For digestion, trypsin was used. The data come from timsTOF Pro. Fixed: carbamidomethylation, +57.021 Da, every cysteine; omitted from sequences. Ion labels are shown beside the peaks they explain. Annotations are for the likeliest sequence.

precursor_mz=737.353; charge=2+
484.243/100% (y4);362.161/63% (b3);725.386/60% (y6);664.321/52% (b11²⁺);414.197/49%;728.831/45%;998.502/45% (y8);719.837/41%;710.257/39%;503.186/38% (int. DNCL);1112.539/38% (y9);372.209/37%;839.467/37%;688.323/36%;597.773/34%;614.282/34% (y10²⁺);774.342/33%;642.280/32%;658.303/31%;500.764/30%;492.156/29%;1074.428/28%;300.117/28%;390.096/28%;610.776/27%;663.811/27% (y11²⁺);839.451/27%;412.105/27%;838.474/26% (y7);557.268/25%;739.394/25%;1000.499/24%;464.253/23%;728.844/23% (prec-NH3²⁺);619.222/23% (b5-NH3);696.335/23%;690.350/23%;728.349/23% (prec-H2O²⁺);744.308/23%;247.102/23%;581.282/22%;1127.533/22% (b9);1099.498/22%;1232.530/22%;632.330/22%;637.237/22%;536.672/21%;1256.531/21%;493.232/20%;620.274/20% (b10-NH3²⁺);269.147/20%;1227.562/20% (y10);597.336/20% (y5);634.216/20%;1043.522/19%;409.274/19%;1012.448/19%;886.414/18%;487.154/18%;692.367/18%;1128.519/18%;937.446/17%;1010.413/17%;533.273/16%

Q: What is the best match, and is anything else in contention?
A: FVDNCLQLHEAK
Confidence in the match: near certain, 99%